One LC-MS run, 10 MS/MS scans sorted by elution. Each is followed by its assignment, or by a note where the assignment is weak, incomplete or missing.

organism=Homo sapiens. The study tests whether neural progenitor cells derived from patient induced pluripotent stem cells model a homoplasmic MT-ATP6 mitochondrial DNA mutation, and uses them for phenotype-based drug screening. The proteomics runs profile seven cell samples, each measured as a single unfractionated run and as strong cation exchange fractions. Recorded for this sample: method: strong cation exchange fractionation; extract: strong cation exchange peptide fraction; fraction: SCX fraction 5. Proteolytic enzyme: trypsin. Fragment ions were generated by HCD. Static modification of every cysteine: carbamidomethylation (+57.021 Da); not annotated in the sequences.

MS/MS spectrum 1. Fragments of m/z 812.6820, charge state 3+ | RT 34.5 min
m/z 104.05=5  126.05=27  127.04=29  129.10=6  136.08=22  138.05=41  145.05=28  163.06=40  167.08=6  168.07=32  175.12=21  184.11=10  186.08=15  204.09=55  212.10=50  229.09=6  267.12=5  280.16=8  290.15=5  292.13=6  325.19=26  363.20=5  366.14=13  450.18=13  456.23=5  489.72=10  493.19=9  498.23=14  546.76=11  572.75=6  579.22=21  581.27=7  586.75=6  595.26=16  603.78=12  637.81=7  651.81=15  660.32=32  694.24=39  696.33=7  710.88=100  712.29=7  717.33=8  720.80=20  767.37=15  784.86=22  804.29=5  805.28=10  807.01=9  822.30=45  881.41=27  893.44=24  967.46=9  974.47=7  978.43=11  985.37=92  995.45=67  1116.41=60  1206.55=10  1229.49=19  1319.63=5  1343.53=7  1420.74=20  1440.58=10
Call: YRTTSSANNPNLMYQDECDR via the M+1 peak - 90%
Modifications: only the fixed ones; Calculated monoisotopic mass: 2434.0278 Da; Matched intensity: 60%; Species: Homo sapiens
Peak assignments:
ion	m/z
immonium M	104.05
immonium Y	136.08
y1	175.12
internal NP-CO	184.11
internal NP	212.10
internal NN	229.09
y2	290.15
internal YQ	292.13
internal PNL	325.19
y3	450.18
internal PNLM	456.23
b9-NH3^2+	489.72
y7^2+	493.19
b9^2+	498.23
b10^2+	546.76
y4	579.22
b11-NH3^2+	595.26
b11^2+	603.78
b12-NH3^2+	651.81
b12^2+	660.32
y5	694.24
b6	696.33
y11-NH3^2+	712.29
b13-NH3^2+	717.33
y11^2+	720.80
b7	767.37
y6-H2O	804.29
y6-NH3	805.28
y6	822.30
b8	881.41
a9	967.46
b9-NH3	978.43
y7	985.37
b9	995.45
y8	1116.41
b11	1206.55
y9	1229.49
b12	1319.63
y10	1343.53
y11	1440.58

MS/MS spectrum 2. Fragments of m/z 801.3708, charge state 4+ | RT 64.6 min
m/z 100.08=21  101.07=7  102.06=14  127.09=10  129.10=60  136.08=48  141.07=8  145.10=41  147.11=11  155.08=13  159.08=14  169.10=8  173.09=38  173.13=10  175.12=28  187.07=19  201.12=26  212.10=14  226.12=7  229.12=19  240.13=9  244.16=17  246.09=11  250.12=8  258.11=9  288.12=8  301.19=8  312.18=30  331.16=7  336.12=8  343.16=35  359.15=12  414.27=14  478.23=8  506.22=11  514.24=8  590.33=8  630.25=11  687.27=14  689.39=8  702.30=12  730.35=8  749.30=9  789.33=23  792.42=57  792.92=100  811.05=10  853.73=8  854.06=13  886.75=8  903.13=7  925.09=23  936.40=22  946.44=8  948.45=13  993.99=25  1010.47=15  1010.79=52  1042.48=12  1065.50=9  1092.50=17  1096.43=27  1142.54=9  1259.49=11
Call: ATGEADVEFVTHEDAVAAMSKDKNNMQHR via the M+1 peak - 85%
Modifications: none; Calculated monoisotopic mass: 3200.4615 Da; Matched intensity: 31%; Species: Homo sapiens
Peak assignments:
ion	m/z
immonium Q	101.07
immonium E	102.06
a2	145.10
b2-H2O	155.08
b2	173.09
y1	175.12
b3-H2O	212.10
internal GEA	258.11
internal TGE	288.12
y2	312.18
a4	331.16
y5^2+	343.16
b4	359.15
y12^2+	730.35
y25^3+	948.45
y27^3+	1010.47
y27^3+ isotope	1010.79
y8	1042.48

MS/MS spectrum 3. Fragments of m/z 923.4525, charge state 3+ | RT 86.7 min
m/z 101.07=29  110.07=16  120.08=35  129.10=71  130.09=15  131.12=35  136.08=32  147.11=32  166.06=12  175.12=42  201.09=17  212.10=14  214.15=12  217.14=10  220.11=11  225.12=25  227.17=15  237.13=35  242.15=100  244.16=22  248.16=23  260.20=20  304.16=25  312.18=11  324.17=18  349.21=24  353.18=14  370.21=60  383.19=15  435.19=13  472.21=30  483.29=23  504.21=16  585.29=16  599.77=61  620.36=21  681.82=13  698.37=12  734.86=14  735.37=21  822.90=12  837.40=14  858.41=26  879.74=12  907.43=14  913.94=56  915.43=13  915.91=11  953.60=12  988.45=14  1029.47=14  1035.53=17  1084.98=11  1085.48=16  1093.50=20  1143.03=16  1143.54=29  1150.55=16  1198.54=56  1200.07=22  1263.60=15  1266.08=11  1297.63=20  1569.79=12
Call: LQQLVENIDKATTDPNECLICHR via the M+1 peak - 80%; else LQQLVEN[+0.9840]IDKATTDPNECLICHR - 5%
Either deamidation, or the instrument picked a heavier isotope.
Species: Homo sapiens
Peak assignments (top candidate):
ion	m/z
immonium Q	101.07
immonium H	110.07
y1	175.12
internal PN	212.10
a2	214.15
b2-NH3	225.12
internal LI	227.17
b2	242.15
y2	312.18
b3-NH3	353.18
b3	370.21
y3	472.21
b4	483.29
y4	585.29
y9^2+	599.77
y5	698.37
y6	858.41
y18-NH3^2+	1084.98
y18-NH3^2+ isotope	1085.48
y18^2+	1093.50
y19^2+	1143.03
y19^2+ isotope	1143.54
y9	1198.54
y21^2+	1263.60
b14	1569.79

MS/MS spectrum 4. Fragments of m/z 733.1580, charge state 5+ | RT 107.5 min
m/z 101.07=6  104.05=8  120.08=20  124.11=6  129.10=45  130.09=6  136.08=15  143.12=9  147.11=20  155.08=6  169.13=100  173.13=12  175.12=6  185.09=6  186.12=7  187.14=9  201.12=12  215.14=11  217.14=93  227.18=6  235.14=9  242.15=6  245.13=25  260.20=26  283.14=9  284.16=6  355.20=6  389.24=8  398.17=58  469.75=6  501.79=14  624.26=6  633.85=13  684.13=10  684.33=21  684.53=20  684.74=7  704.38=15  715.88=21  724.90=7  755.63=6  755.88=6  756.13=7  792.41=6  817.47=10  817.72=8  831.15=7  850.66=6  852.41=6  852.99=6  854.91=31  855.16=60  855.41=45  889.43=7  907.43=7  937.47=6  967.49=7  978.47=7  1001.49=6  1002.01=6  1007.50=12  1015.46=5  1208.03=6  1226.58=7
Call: LMPGQDPEKTIGDMFQNQDRN[+0.9840]QDGKITVDELK - 25%; else LMPGQDPEKTIGDMFQN[+0.9840]QDRNQDGKITVDELK - 20%; else LMPGQDPEKTIGDMFQNQDRNQ[+0.9840]DGKITVDELK - 15%; else LMPGQDPEKTIGDMFQNQ[+0.9840]DRNQDGKITVDELK - 15%
Too few site-determining ions to place the modification firmly.
Peak assignments (top candidate):
ion	m/z
immonium Q	101.07
immonium M	104.05
immonium F	120.08
y1-H2O	129.10
y1-NH3	130.09
y1	147.11
a2	217.14
b2	245.13
y2	260.20
internal PGQ	283.14
internal PEK	355.20
y3	389.24
internal PGQD	398.17
y9^2+	501.79
internal PGQDPE	624.26
y30^5+	684.33
y30^5+ isotope	684.53
y30^5+ 2nd isotope	684.74
y6	704.38
y7	817.47
y23^3+	889.43
y16^2+	937.47
b9-H2O	978.47
y17^2+	1001.49
y21^2+	1226.58

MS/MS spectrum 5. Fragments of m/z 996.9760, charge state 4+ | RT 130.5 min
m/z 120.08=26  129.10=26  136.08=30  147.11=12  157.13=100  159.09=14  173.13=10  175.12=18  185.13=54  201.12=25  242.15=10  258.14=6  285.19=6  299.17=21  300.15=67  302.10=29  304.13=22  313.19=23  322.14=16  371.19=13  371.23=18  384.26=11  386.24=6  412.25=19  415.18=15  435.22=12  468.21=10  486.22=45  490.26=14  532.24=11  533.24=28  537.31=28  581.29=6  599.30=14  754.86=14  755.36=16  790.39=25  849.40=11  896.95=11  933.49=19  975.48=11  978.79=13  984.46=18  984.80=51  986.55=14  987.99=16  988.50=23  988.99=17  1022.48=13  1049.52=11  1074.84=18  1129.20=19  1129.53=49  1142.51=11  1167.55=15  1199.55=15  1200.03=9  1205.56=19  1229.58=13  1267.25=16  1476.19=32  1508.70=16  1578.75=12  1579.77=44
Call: ALDADIYSAIPTEKVDGTCCYVTTYKDQPYLWAR via the M+1 peak - 90%
Modifications: only the fixed ones; Calculated monoisotopic mass: 3982.8757 Da; Matched intensity: 52%; Species: Homo sapiens
Peak assignments:
ion	m/z
immonium Y	136.08
a2	157.13
immonium W	159.09
y1	175.12
b2	185.13
b3	300.15
internal DAD	302.10
internal YSA-H2O	304.13
internal YSA	322.14
b4	371.19
internal LDAD	415.18
internal IYSA	435.22
b5-H2O	468.21
b5	486.22
b6-H2O	581.29
b6	599.30
b8	849.40
y7	933.49
y24^3+	984.46
y24^3+ isotope	984.80
y27^3+	1074.84
y28^3+	1129.20
y28^3+ isotope	1129.53
y32^3+	1267.25
y24^2+	1476.19

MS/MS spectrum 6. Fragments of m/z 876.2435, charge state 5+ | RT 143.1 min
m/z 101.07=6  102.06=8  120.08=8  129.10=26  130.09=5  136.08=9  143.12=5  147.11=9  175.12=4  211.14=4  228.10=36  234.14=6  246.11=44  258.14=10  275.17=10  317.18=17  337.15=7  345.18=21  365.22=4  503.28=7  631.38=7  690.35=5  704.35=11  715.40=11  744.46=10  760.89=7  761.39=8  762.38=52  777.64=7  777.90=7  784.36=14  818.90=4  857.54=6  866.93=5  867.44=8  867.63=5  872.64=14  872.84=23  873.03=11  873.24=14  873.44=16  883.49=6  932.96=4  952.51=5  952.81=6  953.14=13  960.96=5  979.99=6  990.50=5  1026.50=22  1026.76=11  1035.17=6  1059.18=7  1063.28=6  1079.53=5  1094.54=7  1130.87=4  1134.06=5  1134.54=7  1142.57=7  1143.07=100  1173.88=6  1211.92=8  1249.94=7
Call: KGEKEQQEAIEHIDEVQNEIDRLNEQASEEILKVEQK via the M+1 peak - 85%
Modifications: none; Calculated monoisotopic mass: 4375.1779 Da; Matched intensity: 31%; Species: Homo sapiens
Peak assignments:
ion	m/z
immonium Q	101.07
immonium E	102.06
y1-H2O	129.10
y1-NH3	130.09
y1	147.11
y2-NH3	258.14
y2	275.17
y4	503.28
y5	631.38
b12^2+	704.35
y6	744.46
b13^2+	760.89
b13^2+ isotope	761.39
y7	857.54
p-NH3^5+	872.64
p-NH3^5+ isotope	872.84
p-NH3^5+ 2nd isotope	873.03
p-NH3^5+ 3rd isotope	873.24
y24^3+	952.81
y24^3+ isotope	953.14
y25^3+	990.50
b26^3+	1035.17
b29^3+	1130.87
b30^3+	1173.88

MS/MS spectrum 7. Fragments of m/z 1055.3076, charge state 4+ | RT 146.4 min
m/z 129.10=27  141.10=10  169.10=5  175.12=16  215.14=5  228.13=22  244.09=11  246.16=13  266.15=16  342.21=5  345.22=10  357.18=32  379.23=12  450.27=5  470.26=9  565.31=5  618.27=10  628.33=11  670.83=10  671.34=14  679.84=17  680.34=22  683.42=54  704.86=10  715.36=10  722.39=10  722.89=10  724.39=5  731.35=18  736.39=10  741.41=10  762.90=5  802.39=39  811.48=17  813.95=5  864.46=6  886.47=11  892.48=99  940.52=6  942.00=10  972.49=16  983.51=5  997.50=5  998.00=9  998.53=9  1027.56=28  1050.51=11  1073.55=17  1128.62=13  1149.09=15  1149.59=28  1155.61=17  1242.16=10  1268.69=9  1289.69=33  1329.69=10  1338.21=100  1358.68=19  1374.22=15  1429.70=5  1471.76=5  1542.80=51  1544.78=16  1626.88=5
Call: INELTGIKESDTGLAPPALWDLAADKQTLQSEQPLQVAR via the M+1 peak - 90%
Modifications: none; Calculated monoisotopic mass: 4216.2016 Da; Matched intensity: 72%; Species: Homo sapiens
Peak assignments:
ion	m/z
internal AP-CO	141.10
internal AP	169.10
y1	175.12
internal LT	215.14
b2	228.13
internal NE	244.09
y2	246.16
internal APP	266.15
y6^2+	342.21
y3	345.22
b3	357.18
internal LAPP	379.23
b4	470.26
internal PPALW	565.31
b6	628.33
b13-H2O^2+	670.83
b13-NH3^2+	671.34
b13^2+	679.84
internal PPALWD	680.34
y6	683.42
b7-NH3	724.39
b14^2+	736.39
b7	741.41
b15-H2O^2+	762.90
y7	811.48
y24^3+	892.48
y8	940.52
y17^2+	942.00
y9	1027.56
y20^2+	1149.09
y20^2+ isotope	1149.59
y10	1155.61
y11	1268.69
y23^2+	1289.69
y24-NH3^2+	1329.69
y24^2+	1338.21
b13	1358.68
b14	1471.76
b15	1542.80

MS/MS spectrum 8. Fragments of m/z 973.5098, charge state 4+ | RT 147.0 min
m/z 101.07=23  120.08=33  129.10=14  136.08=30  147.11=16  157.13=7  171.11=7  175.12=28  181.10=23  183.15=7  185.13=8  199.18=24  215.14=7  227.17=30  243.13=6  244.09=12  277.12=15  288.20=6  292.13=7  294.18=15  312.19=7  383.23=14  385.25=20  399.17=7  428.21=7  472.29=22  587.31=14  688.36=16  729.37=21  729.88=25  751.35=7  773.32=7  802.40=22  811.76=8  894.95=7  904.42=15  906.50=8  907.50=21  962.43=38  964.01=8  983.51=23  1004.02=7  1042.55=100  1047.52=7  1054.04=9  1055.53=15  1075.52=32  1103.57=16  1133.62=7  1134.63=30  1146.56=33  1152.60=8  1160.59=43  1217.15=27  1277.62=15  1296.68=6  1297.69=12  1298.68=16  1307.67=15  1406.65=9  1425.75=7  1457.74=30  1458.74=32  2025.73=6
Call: LLVVTDPRADHQPLTEASYVNLPTIALCNTDSPLR via the M+1 peak - 90%
Modifications: only the fixed ones; Calculated monoisotopic mass: 3889.0044 Da; Matched intensity: 56%
Peak assignments:
ion	m/z
immonium Q	101.07
immonium Y	136.08
internal IA-CO	157.13
y1	175.12
internal IA	185.13
a2	199.18
internal LT	215.14
b2	227.17
y2	288.20
internal PLT-H2O	294.18
internal PLT	312.19
internal PTIA	383.23
y3	385.25
y4	472.29
y5	587.31
y6	688.36
y13^2+	729.37
y13^2+ isotope	729.88
y7	802.40
b22^3+	811.76
y8	962.43
b19^2+	1054.04
y9	1075.52
b20^2+	1103.57
y10	1146.56
b21^2+	1160.59
b22^2+	1217.15
b24-NH3^2+	1307.67
b13-NH3	1425.75
y13	1457.74
y13 isotope	1458.74

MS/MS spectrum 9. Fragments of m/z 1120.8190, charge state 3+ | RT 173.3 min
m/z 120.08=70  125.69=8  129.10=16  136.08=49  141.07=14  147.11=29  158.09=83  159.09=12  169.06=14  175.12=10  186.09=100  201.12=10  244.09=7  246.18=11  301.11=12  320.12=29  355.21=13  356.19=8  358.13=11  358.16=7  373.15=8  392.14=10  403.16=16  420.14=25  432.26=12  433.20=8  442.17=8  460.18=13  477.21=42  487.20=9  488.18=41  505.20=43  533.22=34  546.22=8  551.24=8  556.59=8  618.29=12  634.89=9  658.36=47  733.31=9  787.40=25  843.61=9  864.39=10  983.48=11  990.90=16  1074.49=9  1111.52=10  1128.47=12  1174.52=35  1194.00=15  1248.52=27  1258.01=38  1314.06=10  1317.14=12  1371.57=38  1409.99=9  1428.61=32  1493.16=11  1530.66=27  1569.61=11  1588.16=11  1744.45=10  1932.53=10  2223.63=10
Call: NADGFIDLEEYIGDMYSHDGNTDEPEWVK via the M+1 peak - 85%
Modifications: none; Calculated monoisotopic mass: 3358.4248 Da; Matched intensity: 64%; Species: Homo sapiens
Peak assignments:
ion	m/z
immonium F	120.08
y1-H2O	129.10
immonium Y	136.08
y1	147.11
a2	158.09
immonium W	159.09
b2-NH3	169.06
b2	186.09
internal ADG	244.09
y2	246.18
b3	301.11
internal DGF	320.12
b4	358.13
internal DLE	358.16
y3	432.26
internal DGFI	433.20
a5	477.21
internal DLEE	487.20
b5-NH3	488.18
b5	505.20
b6	618.29
y5	658.36
b7	733.31
y6	787.40
y19^2+	1128.47
y10	1174.52
y21-H2O^2+	1248.52
y22^2+	1314.06
y23^2+	1371.57
y25-NH3^2+	1493.16

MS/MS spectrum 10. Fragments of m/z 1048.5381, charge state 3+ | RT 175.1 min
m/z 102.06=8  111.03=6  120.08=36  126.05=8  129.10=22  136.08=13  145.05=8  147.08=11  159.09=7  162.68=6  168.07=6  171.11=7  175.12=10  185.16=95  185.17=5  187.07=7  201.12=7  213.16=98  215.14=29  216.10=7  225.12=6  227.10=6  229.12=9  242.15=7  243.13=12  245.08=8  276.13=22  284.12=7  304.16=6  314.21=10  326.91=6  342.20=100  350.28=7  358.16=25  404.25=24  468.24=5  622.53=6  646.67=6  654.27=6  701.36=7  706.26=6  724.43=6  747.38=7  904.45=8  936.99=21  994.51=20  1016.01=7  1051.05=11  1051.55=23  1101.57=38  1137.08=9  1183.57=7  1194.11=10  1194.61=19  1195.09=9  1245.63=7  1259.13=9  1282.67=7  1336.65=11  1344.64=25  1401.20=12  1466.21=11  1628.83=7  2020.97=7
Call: IVEIGDENATLDGTDVLFTGREFFVGLSK via the M+1 peak - 90%
Modifications: none; Calculated monoisotopic mass: 3141.5870 Da; Matched intensity: 67%; Species: Homo sapiens
Peak assignments:
ion	m/z
immonium E	102.06
immonium F	120.08
y1-H2O	129.10
internal IG	171.11
a2	185.16
internal LS	201.12
b2	213.16
internal TL	215.14
internal EI-H2O	225.12
internal VE	229.12
internal EI	243.13
internal DE	245.08
a3	314.21
b3	342.20
y4	404.25
y17^2+	936.99
y18^2+	994.51
y19^2+	1051.05
y19^2+ isotope	1051.55
y20^2+	1101.57
y21^2+	1137.08
y22^2+	1194.11
y22^2+ isotope	1194.61
y25^2+	1344.64
y26^2+	1401.20